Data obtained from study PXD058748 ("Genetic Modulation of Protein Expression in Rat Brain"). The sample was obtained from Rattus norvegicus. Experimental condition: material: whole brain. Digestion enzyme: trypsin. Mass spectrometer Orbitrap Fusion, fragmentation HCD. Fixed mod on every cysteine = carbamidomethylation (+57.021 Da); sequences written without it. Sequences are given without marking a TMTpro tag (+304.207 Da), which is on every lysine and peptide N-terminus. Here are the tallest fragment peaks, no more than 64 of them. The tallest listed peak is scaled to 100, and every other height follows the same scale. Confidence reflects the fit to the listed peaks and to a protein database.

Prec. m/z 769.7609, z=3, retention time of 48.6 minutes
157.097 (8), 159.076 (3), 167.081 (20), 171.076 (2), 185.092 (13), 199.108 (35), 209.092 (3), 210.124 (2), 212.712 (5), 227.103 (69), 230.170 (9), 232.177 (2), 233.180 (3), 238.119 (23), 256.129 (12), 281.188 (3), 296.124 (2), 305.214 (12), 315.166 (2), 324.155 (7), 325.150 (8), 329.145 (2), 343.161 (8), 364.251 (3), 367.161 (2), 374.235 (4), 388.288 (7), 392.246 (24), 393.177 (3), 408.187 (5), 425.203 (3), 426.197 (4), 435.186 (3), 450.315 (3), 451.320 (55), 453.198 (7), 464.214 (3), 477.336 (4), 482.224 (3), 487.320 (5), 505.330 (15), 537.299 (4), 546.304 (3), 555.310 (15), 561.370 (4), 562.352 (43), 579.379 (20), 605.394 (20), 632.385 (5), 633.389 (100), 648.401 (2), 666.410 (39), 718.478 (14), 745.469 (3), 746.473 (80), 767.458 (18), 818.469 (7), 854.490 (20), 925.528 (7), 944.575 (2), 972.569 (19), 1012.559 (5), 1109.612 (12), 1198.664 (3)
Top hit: SIGALPEPEPSASTSQK - 99%
Mods: only the fixed ones | Molecular formula: C88[13C]14H169N21[15N]4O34 | Calculated mass: 2306.2615 Da | Explained intensity: 89% | Organism: Rattus norvegicus | Precursor neutral mass: 2306.261 Da | Order taken from the database: P6-E7, P8-E9
Matched peaks: int. PS-CO at 157.097, int. SA at 159.076, int. PS-H2O at 167.081, int. PS at 185.092, int. PE-CO at 199.108, int. PE-H2O at 209.092, int. PE at 227.103, int. PSA-H2O at 238.119, int. PSA at 256.129, intact tag at 305.214, int. PEP at 324.155, int. PSAS at 343.161, a1 at 364.251, b1 at 392.246, y1 at 451.320, int. PEPE at 453.198, a2 at 477.336, int. PEPSA at 482.224, b2-H2O at 487.320, b2 at 505.330, y8-H2O(2+) at 546.304, y8(2+) at 555.310, y2-H2O at 561.370, b3 at 562.352, y2 at 579.379, a4 at 605.394, b4 at 633.389, y3-H2O at 648.401, y3 at 666.410, a5 at 718.478, b5 at 746.473, y4 at 767.458, y5 at 854.490, y6 at 925.528, a7 at 944.575, b7 at 972.569, y7 at 1012.559, y8 at 1109.612, b9 at 1198.664